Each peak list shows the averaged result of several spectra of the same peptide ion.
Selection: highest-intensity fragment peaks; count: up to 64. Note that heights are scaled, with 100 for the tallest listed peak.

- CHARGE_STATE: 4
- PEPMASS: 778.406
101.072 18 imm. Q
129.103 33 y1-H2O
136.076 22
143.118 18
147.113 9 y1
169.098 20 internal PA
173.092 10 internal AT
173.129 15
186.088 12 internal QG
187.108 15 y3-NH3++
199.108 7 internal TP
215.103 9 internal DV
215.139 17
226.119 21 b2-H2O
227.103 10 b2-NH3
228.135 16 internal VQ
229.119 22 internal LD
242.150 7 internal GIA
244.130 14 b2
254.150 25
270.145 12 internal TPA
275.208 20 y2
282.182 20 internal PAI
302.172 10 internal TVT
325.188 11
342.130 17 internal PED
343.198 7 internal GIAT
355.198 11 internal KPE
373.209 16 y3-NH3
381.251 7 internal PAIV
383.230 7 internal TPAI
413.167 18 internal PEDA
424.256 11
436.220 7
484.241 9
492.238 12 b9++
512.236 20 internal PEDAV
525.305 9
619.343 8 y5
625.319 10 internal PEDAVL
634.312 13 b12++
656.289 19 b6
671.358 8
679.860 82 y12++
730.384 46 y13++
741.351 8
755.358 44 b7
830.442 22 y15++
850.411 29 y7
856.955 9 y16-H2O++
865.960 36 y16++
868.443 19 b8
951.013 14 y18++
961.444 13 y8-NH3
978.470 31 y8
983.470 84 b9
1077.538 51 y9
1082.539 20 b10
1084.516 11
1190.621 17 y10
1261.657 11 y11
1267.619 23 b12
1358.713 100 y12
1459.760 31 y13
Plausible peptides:
* DKPEDAVLDVQGIATVTPAIVQAC(cam)TQDKK: 99%
Molecular formula: C133H224N36O47S | Calculated mass: 3109.5965 Da | Bond coverage: 20 of 28 | Order not shown by the fragments: D1-K2, P3-A6, T15-V16, A23-C24, T25-D27

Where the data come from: The specimen is from Escherichia coli. Fragmentation used: HCD.